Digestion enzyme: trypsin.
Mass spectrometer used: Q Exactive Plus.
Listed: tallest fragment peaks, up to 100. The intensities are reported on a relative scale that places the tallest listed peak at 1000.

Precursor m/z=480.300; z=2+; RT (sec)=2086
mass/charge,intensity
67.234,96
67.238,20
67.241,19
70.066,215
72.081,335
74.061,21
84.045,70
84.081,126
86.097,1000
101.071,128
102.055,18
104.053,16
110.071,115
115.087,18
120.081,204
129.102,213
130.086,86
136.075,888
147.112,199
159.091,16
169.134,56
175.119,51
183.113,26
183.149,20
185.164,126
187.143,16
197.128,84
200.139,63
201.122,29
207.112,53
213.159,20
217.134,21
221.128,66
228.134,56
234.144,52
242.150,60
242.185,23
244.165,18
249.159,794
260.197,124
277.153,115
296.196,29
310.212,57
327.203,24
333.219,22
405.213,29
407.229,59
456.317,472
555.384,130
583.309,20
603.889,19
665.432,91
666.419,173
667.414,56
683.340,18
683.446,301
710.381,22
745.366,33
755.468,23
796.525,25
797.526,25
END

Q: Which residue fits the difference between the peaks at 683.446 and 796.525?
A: Gap: 113.079 | Match: leucine or isoleucine (L/I) | Residue mass: 113.084

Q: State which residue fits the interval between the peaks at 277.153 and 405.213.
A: They sit 128.060 apart, and that matches glutamine (Q) (residue mass 128.059).

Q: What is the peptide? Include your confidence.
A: YIQVPVLK (0.99)

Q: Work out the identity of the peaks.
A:
y1	147.11
y2	260.20
y4	456.32
y5	555.38
y6	683.45
y7	796.53
b2	277.15
b3	405.21
y1-18	129.10
y1-17	130.09
y2-18	242.19
y6-17	666.42
a2	249.16
int VP-28	169.13
int VL-28	185.16
int VP	197.13
int QV-28	200.14
int VL	213.16
int QV	228.13
int IQ	242.15
int VPV	296.20
int PVL	310.21
P immonium	70.07
V immonium	72.08
Q-17 immonium	84.05
K-17 immonium	84.08
L/I immonium	86.10
Q immonium	101.07
Y immonium	136.08
y7 M+1	797.53

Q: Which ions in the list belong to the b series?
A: b2 and b3.

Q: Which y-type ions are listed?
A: y1, y2, y4, y5, y6 and y7.

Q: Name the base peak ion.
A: The identity of the m/z 86.097 peak is L/I immonium: the immonium ion of leucine or isoleucine.

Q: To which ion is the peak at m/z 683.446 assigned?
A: m/z 683.446, ion y6, the last 6 residues (QVPVLK), charge 1+.